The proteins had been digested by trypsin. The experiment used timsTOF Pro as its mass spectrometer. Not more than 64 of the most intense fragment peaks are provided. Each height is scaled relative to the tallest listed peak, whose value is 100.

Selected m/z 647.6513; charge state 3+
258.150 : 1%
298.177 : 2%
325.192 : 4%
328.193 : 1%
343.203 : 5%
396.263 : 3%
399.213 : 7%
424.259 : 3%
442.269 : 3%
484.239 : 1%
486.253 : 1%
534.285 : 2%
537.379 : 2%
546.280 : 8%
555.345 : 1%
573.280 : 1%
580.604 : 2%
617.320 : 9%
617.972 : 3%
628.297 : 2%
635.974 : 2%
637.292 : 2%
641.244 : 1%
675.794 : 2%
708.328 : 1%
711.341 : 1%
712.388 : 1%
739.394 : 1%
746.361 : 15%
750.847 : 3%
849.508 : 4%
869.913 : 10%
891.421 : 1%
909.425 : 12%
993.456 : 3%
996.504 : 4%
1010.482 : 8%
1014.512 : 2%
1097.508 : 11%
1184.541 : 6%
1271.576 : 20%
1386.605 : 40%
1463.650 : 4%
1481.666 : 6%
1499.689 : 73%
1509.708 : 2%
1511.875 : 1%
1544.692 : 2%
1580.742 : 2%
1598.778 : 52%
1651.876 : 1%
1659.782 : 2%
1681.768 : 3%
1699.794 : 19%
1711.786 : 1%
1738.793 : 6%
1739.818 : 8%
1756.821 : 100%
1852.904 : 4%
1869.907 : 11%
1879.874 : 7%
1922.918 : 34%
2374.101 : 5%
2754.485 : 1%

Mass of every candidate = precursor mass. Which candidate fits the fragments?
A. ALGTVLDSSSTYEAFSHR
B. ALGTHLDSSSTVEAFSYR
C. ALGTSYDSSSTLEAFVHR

(A)
Series b and y, matched ions: 17 for A, 4 for B and 6 for C.

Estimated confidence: 0.99
Matched peaks:
  325.19 b4-H2O
  343.20 b4
  399.21 y3
  424.26 b5-H2O
  442.27 b5
  546.28 y4
  555.35 b6
  617.32 y5
  739.39 b8-H2O
  746.36 y6
  869.91 y16-H2O^2
  891.42 y7-H2O
  909.43 y7
  993.46 y8-NH3
  1010.48 y8
  1014.51 b11-H2O
  1097.51 y9
  1184.54 y10
  1271.58 y11
  1386.61 y12
  1481.67 y13-H2O
  1499.69 y13
  1580.74 y14-H2O
  1598.78 y14
  1681.77 y15-H2O
  1699.79 y15
  1738.79 y16-H2O
  1739.82 y16-NH3
  1756.82 y16
  1852.90 y17-NH3
  1869.91 y17